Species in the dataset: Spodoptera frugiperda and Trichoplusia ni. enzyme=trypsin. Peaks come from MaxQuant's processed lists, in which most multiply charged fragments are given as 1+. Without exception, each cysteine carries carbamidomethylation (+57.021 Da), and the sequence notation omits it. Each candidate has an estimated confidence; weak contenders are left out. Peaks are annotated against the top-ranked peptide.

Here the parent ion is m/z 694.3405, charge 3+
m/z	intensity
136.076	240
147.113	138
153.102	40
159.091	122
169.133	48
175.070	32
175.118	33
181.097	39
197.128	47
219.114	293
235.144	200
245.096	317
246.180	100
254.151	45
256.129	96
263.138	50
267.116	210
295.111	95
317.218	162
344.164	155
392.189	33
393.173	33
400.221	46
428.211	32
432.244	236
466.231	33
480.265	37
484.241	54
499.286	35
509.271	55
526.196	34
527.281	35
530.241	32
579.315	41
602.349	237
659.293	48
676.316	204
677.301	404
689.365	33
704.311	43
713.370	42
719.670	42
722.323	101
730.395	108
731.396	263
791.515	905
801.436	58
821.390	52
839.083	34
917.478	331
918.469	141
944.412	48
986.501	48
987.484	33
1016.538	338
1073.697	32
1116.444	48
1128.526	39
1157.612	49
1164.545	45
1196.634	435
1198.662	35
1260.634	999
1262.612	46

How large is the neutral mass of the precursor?
2080.000 Da, found by subtracting 1.00728 from the m/z and multiplying the difference by 3.

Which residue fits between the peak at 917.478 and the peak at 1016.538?
Observed 99.060, residue mass 99.068, matched to valine (V).

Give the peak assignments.
- y1 +K, 147.113
- y2 +V, 246.180
- y3 +A, 317.218
- y4 +N(deam), 432.244
- y6 +GL, 602.349
- y7 +E, 731.396
- y8 +W, 917.478
- y9 +V, 1016.538
- y11 +PM(ox), 1260.634
- b2 +YM, 295.111
- b5 +SSG, 526.196
- b7 +PV, 722.323
- b8 +V, 821.390
- b11 +PM(ox)V, 1164.545
- y7-H2O, 713.370
- y11-CH4SO, 1196.634
- b7-H2O, 704.311
- a2, 267.116
- PV-CO internal, 169.133
- SS internal, 175.070
- PV internal, 197.128
- PM(ox) internal, 245.096
- GPV internal, 254.151
- VPM(ox) internal, 344.164
- PM(ox)VW internal, 530.241
- Y immonium, 136.076
- W immonium, 159.091

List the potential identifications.
#1 YMSSGPVVPM(ox)VWEGLN(deam)AVK | 90%
#2 YMSSGPVVP(ox)MVWEGLN(deam)AVK | 10%

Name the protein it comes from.
Nucleoside diphosphate kinase (LOC118262857, A0A9R0CV83, Spodoptera frugiperda), residues 91 to 109 (other genes whose proteins hold it: 2).

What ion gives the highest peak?
Ion y11 is the peak at m/z 1260.634: the last 11 residues (PMVWEGLNAVK), charge 1+.